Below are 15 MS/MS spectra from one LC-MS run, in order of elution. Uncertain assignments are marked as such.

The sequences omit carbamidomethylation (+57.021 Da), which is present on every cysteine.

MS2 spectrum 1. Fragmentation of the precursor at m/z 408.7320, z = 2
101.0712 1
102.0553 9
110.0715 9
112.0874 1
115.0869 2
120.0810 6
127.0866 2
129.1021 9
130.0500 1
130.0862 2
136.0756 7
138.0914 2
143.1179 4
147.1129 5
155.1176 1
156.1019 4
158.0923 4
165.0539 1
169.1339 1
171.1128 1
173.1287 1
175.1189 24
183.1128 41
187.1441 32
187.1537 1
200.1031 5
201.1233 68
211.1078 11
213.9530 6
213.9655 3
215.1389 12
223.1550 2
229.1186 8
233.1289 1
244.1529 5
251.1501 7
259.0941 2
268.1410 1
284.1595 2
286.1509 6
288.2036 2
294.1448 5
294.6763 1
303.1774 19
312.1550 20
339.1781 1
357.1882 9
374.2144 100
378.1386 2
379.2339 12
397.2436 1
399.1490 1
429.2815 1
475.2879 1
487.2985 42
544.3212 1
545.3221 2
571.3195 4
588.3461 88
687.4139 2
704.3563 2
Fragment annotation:
  101.0712 imm. Q
  102.0553 a(1)
  112.0874 imm. R-NH3
  158.0923 y(1)-NH3
  175.1189 y(1)
  187.1441 TL-CO internal
  200.1031 AQ internal
  201.1233 a(2)
  211.1078 b(2)-H2O
  215.1389 TL internal
  229.1186 b(2)
  244.1529 y(4)²⁺
  286.1509 y(2)-NH3
  294.6763 y(5)²⁺
  303.1774 y(2)
  312.1550 b(3)-H2O
  357.1882 y(3)-NH3
  374.2144 y(3)
  487.2985 y(4)
  571.3195 y(5)-NH3
  588.3461 y(5)
  687.4139 y(6)
Sequence: EVTLAQR, 0.99

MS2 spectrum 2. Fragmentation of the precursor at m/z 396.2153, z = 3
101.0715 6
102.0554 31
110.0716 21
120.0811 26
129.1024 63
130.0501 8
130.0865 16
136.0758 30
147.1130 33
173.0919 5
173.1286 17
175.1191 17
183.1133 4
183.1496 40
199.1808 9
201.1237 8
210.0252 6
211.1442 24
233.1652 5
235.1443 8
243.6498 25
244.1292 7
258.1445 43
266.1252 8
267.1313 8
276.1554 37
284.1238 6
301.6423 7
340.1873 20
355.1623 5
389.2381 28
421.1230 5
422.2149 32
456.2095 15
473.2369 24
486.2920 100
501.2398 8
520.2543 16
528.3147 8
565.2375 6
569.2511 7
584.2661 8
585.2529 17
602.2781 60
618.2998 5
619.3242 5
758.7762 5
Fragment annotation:
  101.0715 imm. Q
  102.0554 imm. E
  129.1024 y(1)-H2O
  130.0865 y(1)-NH3
  147.1130 y(1)
  243.6498 y(4)²⁺
  258.1445 b(2)
  276.1554 y(2)
  340.1873 b(3)-NH3
  486.2920 y(4)
Sequence: KEVESQLPEK, 0.75; KEVESQPLEK, 0.10

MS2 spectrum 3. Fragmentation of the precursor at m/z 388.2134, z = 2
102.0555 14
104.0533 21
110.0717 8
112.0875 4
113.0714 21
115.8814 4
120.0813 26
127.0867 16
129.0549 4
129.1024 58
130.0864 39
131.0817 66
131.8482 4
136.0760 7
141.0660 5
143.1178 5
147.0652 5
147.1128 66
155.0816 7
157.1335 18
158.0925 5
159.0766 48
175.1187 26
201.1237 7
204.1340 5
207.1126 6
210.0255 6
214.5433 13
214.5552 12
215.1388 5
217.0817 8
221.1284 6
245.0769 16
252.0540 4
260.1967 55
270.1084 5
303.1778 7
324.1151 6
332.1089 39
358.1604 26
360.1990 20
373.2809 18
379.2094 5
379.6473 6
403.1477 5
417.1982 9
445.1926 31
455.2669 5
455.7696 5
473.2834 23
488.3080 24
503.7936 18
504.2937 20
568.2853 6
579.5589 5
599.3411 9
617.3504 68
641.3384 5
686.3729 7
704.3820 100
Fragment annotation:
  102.0555 imm. E
  129.1024 y(1)-H2O
  130.0864 y(1)-NH3
  131.0817 a(2)
  141.0660 b(2)-H2O
  147.1128 y(1)
  159.0766 b(2)
  217.0817 SE internal
  245.0769 ED internal
  260.1967 y(2)
  270.1084 b(3)-H2O
  332.1089 SED internal
  358.1604 EDI internal
  373.2809 y(3)
  379.2094 precursor-H2O²⁺
  403.1477 b(4)
  445.1926 SEDI internal
  488.3080 y(4)
  599.3411 y(5)-H2O
  617.3504 y(5)
  686.3729 y(6)-H2O
  704.3820 y(6)
Sequence: ASEDIIK, 0.70; ASEDLLK, 0.25

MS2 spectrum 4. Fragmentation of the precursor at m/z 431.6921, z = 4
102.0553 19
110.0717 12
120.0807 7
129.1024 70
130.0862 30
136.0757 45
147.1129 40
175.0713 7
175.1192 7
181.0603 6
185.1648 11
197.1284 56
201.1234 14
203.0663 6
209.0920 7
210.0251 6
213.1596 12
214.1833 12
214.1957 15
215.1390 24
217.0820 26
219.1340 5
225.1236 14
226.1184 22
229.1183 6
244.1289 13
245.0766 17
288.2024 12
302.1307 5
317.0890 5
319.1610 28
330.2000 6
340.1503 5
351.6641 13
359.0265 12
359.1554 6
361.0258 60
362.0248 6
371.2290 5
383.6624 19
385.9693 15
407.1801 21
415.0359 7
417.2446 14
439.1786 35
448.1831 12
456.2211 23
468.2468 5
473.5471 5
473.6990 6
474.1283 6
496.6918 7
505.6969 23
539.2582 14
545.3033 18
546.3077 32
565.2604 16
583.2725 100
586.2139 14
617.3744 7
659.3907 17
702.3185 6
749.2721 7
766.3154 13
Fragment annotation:
  102.0553 a(1)
  110.0717 imm. H
  129.1024 y(1)-H2O
  130.0862 y(1)-NH3
  136.0757 imm. Y
  147.1129 y(1)
  201.1234 LD-CO internal
  215.1390 a(2)
  217.0820 DE-CO internal
  225.1236 b(2)-H2O
  229.1183 LD internal
  244.1289 y(2)-H2O
  245.0766 DE internal
  302.1307 y(5)²⁺
  319.1610 y(3)
  340.1503 b(3)-H2O
  351.6641 y(6)-CH4SO²⁺
  359.1554 DKD internal
  383.6624 y(6)²⁺
  439.1786 y(7)-H2O²⁺
  448.1831 y(7)²⁺
  456.2211 y(4)
  468.2468 b(4)-H2O
  473.6990 y(8)-CH4SO²⁺
  496.6918 y(8)-H2O²⁺
  505.6969 y(8)²⁺
  539.2582 y(5)-CH4SO
  583.2725 b(5)-H2O
  702.3185 y(6)-CH4SO
  766.3154 y(6)
Sequence: ELDKDLDEYM(ox)HGDK, 0.99

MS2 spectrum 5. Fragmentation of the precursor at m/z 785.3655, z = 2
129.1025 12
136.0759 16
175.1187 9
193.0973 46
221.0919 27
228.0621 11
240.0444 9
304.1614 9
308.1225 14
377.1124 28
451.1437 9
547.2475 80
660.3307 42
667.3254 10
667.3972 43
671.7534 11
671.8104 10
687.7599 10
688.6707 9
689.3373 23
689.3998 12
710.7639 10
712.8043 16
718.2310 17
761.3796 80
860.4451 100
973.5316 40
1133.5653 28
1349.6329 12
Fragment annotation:
  136.0759 imm. Y
  175.1187 y(1)
  193.0973 a(2)
  221.0919 b(2)
  304.1614 y(2)
  308.1225 b(3)
  377.1124 SEC internal
  547.2475 y(5)
  660.3307 y(6)
  761.3796 y(7)
  860.4451 y(8)
  973.5316 y(9)
  1133.5653 y(10)
  1349.6329 y(12)
Sequence: GYSECIVTIGGEER, 0.99

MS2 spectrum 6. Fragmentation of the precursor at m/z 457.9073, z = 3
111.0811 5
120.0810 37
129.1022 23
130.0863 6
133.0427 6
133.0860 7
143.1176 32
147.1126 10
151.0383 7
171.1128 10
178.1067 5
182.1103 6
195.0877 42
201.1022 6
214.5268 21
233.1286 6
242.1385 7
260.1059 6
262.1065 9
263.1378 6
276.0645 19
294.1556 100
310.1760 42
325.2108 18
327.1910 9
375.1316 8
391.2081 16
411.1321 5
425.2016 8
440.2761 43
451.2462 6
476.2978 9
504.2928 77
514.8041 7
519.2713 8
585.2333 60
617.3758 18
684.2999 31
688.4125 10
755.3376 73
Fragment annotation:
  129.1022 y(1)-H2O
  130.0863 y(1)-NH3
  133.0427 imm. C(cam)
  143.1176 AV-CO internal
  147.1126 y(1)
  171.1128 AV internal
  195.0877 b(2)
  260.1059 VC internal
  276.0645 CD internal
  294.1556 b(3)
  310.1760 y(2)
  375.1316 VCD internal
  391.2081 b(4)
  425.2016 y(3)
  476.2978 a(5)
  504.2928 b(5)
  585.2333 y(4)
  617.3758 b(6)
  684.2999 y(5)
  688.4125 b(7)
  755.3376 y(6)
Sequence: GHVPLIAVCDYK, 0.99

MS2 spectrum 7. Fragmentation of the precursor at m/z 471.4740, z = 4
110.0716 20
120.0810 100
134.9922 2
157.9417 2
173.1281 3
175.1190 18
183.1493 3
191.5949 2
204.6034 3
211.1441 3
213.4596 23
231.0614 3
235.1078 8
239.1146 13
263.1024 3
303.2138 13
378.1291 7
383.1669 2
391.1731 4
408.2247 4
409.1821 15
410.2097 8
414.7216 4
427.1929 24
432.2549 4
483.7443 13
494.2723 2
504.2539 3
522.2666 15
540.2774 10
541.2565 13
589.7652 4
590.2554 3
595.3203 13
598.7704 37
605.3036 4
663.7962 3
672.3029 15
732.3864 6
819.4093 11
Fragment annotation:
  110.0716 imm. H
  120.0810 imm. F
  175.1190 y(1)
  231.0614 DD internal
  235.1078 FS internal
  239.1146 b(2)
  263.1024 FD internal
  303.2138 y(2)
  378.1291 FDD internal
  409.1821 b(4)-H2O
  410.2097 y(6)²⁺
  427.1929 b(4)
  432.2549 y(3)
  483.7443 y(7)²⁺
  522.2666 b(5)-H2O
  540.2774 b(5)
  541.2565 y(8)²⁺
  589.7652 y(9)-H2O²⁺
  590.2554 y(9)-NH3²⁺
  595.3203 y(4)
  598.7704 y(9)²⁺
  663.7962 y(10)-NH3²⁺
  672.3029 y(10)²⁺
  732.3864 y(5)
  819.4093 y(6)
Sequence: HTTSIFDDFSHYEKR, 0.99

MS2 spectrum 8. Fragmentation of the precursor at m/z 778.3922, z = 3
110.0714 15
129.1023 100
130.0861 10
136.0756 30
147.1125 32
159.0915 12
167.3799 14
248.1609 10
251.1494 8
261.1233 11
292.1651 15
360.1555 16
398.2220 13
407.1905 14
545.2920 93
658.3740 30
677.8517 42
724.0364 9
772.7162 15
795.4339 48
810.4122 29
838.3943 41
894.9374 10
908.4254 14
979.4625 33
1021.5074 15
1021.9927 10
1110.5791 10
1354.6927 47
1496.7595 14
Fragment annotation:
  110.0714 imm. H
  129.1023 y(1)-H2O
  130.0861 y(1)-NH3
  136.0756 imm. Y
  147.1125 y(1)
  248.1609 y(2)
  251.1494 HI internal
  292.1651 b(2)
  360.1555 PFD internal
  398.2220 y(7)²⁺
  545.2920 y(5)
  658.3740 y(6)
  677.8517 y(12)²⁺
  724.0364 y(21)³⁺
  772.7162 precursor-NH3³⁺
  795.4339 y(7)
  838.3943 b(16)²⁺
  894.9374 b(17)²⁺
  908.4254 b(9)
  979.4625 b(10)
  1021.5074 y(20)²⁺
  1110.5791 y(10)
  1354.6927 y(12)
  1496.7595 y(14)
Sequence: YKGGTCAVAAPFDTVHIPEATK, 0.90

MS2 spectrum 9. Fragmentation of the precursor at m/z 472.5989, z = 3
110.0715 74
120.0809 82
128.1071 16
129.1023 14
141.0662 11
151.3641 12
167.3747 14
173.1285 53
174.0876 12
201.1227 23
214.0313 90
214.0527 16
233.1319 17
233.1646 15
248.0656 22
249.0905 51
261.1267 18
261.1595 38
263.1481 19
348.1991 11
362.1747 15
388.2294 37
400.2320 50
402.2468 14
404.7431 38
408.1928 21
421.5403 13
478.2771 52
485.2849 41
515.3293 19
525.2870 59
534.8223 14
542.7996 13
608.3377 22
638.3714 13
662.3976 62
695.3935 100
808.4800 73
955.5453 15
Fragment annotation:
  110.0715 imm. H
  120.0809 imm. F
  173.1285 a(2)
  201.1227 b(2)
  233.1319 M(ox)L-CO internal
  233.1646 LF-CO internal
  249.0905 TM(ox) internal
  261.1267 M(ox)L internal
  261.1595 LF internal
  263.1481 y(4)²⁺
  348.1991 y(6)²⁺
  362.1747 TM(ox)L internal
  388.2294 y(3)
  404.7431 y(7)²⁺
  408.1928 M(ox)LF internal
  478.2771 y(8)²⁺
  525.2870 y(4)
  534.8223 y(9)²⁺
  608.3377 y(10)²⁺
  638.3714 y(5)
  695.3935 y(6)
  808.4800 y(7)
  955.5453 y(8)
Sequence: VTM(ox)LFLGLHNVR, 0.99

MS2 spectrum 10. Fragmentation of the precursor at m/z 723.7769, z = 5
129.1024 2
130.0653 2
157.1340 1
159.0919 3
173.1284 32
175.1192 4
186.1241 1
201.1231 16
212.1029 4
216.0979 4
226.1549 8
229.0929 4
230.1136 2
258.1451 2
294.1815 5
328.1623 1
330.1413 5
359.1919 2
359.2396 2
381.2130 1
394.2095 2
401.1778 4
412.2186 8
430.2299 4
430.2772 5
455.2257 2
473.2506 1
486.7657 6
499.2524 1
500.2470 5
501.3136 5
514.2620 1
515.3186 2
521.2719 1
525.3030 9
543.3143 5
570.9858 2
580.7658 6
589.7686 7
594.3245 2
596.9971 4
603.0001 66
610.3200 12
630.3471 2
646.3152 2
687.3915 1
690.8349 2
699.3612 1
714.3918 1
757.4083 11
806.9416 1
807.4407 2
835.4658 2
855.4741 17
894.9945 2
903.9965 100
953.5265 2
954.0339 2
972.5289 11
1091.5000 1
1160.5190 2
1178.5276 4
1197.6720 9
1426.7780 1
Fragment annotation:
  159.0919 imm. W
  173.1284 a(2)
  175.1192 y(1)
  201.1231 b(2)
  212.1029 GTA-H2O internal
  216.0979 TN internal
  226.1549 PK internal
  229.0929 NN internal
  230.1136 GTA internal
  258.1451 b(3)
  294.1815 VPP internal
  328.1623 NNV internal
  330.1413 TNN internal
  359.1919 b(4)
  359.2396 y(3)
  381.2130 PPVS internal
  401.1778 ATNN internal
  412.2186 b(5)-H2O
  430.2299 b(5)
  430.2772 y(4)
  486.7657 y(9)²⁺
  501.3136 y(5)
  515.3186 a(6)
  525.3030 b(6)-H2O
  543.3143 b(6)
  603.0001 y(18)³⁺
  630.3471 b(7)
  687.3915 y(6)
  699.3612 b(8)-H2O
  757.4083 y(15)²⁺
  806.9416 y(16)²⁺
  807.4407 y(16)²⁺ isotope
  855.4741 y(17)²⁺
  894.9945 y(18)-H2O²⁺
  903.9965 y(18)²⁺
  953.5265 y(19)²⁺
  954.0339 y(19)²⁺ isotope
  972.5289 y(9)
  1091.5000 b(12)-H2O
  1178.5276 b(13)-H2O
  1197.6720 y(11)
  1426.7780 y(14)
Sequence: TVGTALSSSGM(ox)TSIATNNVPPVSSAAPKPTSWAAIAR, 0.99

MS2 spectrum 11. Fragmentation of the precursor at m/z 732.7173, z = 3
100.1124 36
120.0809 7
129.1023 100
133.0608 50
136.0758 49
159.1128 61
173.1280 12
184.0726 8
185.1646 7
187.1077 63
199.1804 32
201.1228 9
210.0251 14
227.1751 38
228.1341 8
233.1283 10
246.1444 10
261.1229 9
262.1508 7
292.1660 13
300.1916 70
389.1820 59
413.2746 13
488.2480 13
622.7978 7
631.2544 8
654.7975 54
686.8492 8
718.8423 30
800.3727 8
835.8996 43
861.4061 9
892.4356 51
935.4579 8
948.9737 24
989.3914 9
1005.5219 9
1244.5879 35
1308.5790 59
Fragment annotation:
  120.0809 imm. F
  136.0758 imm. Y
  159.1128 a(2)
  187.1077 b(2)
  199.1804 LL-CO internal
  227.1751 LL internal
  292.1660 YK internal
  300.1916 b(3)
  413.2746 b(4)
  622.7978 y(11)-CH4SO²⁺
  654.7975 y(11)²⁺
  686.8492 y(12)-CH4SO²⁺
  718.8423 y(12)²⁺
  800.3727 y(13)²⁺
  835.8996 y(14)²⁺
  861.4061 y(7)-NH3
  892.4356 y(15)²⁺
  935.4579 y(8)
  948.9737 y(16)²⁺
  1005.5219 y(17)²⁺
  1244.5879 y(11)-CH4SO
  1308.5790 y(11)
Sequence: SVLLLAYKPM(ox)EGNFEEIAR, 0.90

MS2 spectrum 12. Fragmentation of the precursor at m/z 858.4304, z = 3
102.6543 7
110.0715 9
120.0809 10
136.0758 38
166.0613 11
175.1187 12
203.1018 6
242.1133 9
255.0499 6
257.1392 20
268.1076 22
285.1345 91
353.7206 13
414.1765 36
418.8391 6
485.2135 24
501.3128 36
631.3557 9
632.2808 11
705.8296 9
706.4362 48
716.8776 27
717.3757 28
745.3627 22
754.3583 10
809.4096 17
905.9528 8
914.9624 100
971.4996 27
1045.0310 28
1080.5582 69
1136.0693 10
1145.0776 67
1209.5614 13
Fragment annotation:
  110.0715 imm. H
  120.0809 imm. F
  175.1187 y(1)
  257.1392 a(2)
  285.1345 b(2)
  414.1765 b(3)
  485.2135 b(4)
  501.3128 y(5)
  632.2808 b(5)
  716.8776 y(13)²⁺
  717.3757 a(6)
  745.3627 b(6)
  809.4096 y(22)³⁺
  905.9528 y(17)-H2O²⁺
  914.9624 y(17)²⁺
  971.4996 y(18)²⁺
  1045.0310 y(19)²⁺
  1080.5582 y(20)²⁺
  1136.0693 y(21)-H2O²⁺
  1145.0776 y(21)²⁺
Sequence: FHEAFIPSPDGDRDIFIDGVVAR, 0.90

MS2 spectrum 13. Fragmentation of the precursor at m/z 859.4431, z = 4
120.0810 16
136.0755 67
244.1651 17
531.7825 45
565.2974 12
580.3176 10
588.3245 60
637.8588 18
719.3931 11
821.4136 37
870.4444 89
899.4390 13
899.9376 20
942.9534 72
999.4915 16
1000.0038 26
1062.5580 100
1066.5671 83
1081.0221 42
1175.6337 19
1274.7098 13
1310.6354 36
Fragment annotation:
  120.0810 imm. F
  136.0755 imm. Y
  244.1651 y(2)
  531.7825 b(11)²⁺
  565.2974 y(5)
  588.3245 b(12)²⁺
  637.8588 b(13)²⁺
  719.3931 b(14)²⁺
  821.4136 b(9)
  870.4444 y(8)
  899.4390 y(17)²⁺
  899.9376 y(17)²⁺ isotope
  942.9534 y(18)²⁺
  999.4915 y(19)²⁺
  1062.5580 b(11)
  1066.5671 y(10)
  1081.0221 y(20)²⁺
  1175.6337 b(12)
  1274.7098 b(13)
  1310.6354 y(12)
Sequence: KGVFTGSSGLQIVYLSGTESLDEPVPAHSFSPK, 0.90

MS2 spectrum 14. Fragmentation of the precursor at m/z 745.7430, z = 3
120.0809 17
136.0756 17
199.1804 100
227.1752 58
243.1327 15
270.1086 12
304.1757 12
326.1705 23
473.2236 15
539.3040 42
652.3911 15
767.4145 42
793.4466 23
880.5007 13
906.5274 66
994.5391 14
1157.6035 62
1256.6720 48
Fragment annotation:
  136.0756 imm. Y
  199.1804 a(2)
  227.1752 b(2)
  270.1086 GPD internal
  326.1705 PDL internal
  539.3040 y(5)
  652.3911 y(6)
  767.4145 y(7)
  880.5007 y(8)
  994.5391 y(9)
  1157.6035 y(10)
  1256.6720 y(11)
Sequence: LLAGEGPDLLVYNLDLGGHLR, 0.90

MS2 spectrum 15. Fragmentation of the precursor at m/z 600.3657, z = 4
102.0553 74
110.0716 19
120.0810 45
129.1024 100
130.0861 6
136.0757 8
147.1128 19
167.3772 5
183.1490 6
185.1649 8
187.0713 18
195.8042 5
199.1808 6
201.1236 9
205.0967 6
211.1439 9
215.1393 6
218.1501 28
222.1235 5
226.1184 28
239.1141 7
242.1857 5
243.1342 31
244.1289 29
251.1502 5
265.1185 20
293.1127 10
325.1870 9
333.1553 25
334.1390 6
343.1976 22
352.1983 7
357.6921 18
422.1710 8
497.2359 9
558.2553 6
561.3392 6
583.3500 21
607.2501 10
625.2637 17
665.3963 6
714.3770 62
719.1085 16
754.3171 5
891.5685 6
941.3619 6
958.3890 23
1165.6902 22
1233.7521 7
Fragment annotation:
  110.0716 imm. H
  129.1024 y(1)-H2O
  130.0861 y(1)-NH3
  147.1128 y(1)
  201.1236 y(2)-NH3
  218.1501 y(2)
  226.1184 b(2)-H2O
  244.1289 b(2)
  325.1870 b(3)-H2O
  343.1976 b(3)
  352.1983 LTH internal
  357.6921 y(7)²⁺
  497.2359 PGNLD internal
  583.3500 y(11)²⁺
  714.3770 y(7)
  719.1085 y(20)³⁺
  891.5685 b(16)²⁺
  1165.6902 y(11)
  1233.7521 b(11)
Sequence: DKVISLLLTHLPLLKPGNLDAK, 0.90

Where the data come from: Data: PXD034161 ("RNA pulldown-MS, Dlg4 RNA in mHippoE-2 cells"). Sample source (organism): Mus musculus. The study seeks RNA-binding proteins that prefer m6A-modified RNA, using a biotinylated RNA bait from a known m6A site in the Dlg4 (PSD-95) mRNA 3'-UTR. Lysates of a mouse hippocampal cell line were pulled down with m6A-RNA, unmodified A-RNA or no RNA, and the eluates were compared by proteomics. Peptides were generated by digestion with trypsin. Instrument | Q Exactive HF.